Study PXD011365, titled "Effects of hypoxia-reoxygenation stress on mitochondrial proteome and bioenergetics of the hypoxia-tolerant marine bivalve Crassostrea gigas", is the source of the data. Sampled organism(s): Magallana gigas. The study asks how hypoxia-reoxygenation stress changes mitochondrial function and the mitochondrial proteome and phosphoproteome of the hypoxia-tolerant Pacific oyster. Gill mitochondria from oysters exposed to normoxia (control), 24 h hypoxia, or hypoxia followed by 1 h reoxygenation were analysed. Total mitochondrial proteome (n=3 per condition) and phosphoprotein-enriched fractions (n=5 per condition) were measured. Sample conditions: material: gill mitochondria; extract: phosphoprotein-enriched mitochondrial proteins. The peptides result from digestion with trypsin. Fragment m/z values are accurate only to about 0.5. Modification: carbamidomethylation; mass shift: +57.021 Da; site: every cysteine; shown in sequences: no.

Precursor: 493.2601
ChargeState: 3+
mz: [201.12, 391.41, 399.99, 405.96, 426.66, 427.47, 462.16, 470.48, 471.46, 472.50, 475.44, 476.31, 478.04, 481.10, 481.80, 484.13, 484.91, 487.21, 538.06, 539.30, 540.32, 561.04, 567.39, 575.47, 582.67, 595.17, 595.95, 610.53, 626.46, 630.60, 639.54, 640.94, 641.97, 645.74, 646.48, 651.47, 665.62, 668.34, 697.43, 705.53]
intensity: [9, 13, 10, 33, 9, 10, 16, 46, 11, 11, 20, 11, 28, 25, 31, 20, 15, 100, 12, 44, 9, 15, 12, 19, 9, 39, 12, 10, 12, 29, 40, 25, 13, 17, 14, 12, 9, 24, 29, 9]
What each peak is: y4 539.30, y5 +E 668.34, y6 2+ +L 391.41, y7 2+ +A 426.66, y10 2+ +PIS 575.47, y11 2+ +Q 639.54, b2 +TV 201.12, b6 626.46, b7 +A 697.43, b8 2+ +L 405.96, y8 2+ or b9 2+ 470.48, p-H2O 3+ 487.21, y4 M+1 540.32
Sequence: TVQPISALENSYR
Probability correct: 99%
Runners-up: none found
Molecular formula: C64H104N18O22; Mass error: +0.8 ppm; Backbone bonds with an ion: 6 of 12; Order taken from the database: T1-V2, P4-S6, N10-R13